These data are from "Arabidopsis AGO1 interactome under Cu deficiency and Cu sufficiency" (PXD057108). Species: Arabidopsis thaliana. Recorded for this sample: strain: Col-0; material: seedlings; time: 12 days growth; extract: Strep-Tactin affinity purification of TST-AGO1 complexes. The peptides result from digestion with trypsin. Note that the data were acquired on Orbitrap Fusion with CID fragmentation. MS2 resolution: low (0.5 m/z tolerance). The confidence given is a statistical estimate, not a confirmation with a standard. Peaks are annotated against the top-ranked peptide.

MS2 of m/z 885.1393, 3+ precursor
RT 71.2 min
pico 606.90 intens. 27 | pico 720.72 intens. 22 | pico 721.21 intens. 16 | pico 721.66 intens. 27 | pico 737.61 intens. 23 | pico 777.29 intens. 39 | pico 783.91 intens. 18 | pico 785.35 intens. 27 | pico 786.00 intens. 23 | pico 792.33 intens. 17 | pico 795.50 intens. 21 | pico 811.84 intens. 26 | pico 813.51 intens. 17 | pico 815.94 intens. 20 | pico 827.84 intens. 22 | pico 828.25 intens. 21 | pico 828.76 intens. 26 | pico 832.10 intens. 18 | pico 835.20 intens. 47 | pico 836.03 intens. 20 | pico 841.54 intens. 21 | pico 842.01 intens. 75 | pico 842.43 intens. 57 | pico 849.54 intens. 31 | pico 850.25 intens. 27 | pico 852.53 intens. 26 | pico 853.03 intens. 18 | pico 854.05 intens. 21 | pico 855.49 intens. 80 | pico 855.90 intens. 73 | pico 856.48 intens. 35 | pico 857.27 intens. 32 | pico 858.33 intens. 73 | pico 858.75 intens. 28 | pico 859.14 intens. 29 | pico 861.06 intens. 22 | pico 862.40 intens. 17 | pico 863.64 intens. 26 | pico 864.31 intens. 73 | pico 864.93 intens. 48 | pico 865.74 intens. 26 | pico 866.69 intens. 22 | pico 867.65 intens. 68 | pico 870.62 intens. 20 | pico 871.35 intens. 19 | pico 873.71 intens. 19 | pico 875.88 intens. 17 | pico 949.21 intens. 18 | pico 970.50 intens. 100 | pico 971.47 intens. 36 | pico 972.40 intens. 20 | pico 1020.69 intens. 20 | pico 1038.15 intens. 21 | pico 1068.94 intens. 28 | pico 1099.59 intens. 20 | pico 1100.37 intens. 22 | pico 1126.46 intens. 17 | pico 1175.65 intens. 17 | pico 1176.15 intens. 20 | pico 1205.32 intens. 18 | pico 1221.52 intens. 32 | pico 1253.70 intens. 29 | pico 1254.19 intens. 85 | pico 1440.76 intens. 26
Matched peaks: y(11)++ (606.90); b(13)++ (721.21); b(14)++ (777.29); y(14)++ (792.33); b(8) (828.25); b(15)++ (842.01); y(8) (855.49); y(9) (970.50); y(9) iso1 (971.47); y(10) (1099.59); b(20)++ (1126.46); b(21)++ (1175.65); b(23)++ (1253.70); b(13) (1440.76)
Peptide call: IVNDGETVLKEIELEDPLENVGVK selected as M+1
Match confidence: 90%
Also possible: nothing close
Monoisotopic mass: 2651.3905 Da
Backbone bonds with an ion: 9 of 23